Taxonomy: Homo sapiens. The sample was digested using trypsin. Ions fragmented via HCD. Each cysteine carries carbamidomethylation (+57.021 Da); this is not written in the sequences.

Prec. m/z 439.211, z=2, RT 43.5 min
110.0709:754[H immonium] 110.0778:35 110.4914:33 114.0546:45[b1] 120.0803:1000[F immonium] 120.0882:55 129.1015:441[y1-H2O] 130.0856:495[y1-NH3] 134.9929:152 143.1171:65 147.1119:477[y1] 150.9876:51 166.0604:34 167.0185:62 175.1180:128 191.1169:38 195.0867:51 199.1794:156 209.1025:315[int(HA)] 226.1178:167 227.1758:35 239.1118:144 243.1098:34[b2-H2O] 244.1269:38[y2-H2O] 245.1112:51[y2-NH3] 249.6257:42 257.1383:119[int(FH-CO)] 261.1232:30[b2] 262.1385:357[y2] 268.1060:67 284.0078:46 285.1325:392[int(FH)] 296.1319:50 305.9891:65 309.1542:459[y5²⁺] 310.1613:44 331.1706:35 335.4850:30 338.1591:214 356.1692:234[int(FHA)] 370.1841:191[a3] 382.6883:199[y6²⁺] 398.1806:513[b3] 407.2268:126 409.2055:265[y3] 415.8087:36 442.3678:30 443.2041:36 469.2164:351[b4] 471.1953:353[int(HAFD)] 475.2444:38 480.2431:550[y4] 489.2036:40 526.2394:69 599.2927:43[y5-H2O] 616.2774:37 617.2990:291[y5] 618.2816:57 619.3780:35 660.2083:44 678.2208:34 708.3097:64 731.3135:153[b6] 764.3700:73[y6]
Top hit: (+42.01)-AFHAFDK
Match probability: 99%
Alternatives: none found
Mods: acetylation on the N-terminus
Formula: C42H56N10O11
Calculated monoisotopic mass: 876.4130 Da
Explained intensity: 77%
Bond coverage: 6 of 6
Protein match: Calpain-3 (CAPN3, P20807)
Location: 795-801
Protein's organism: Homo sapiens
Observed mass: 876.407 Da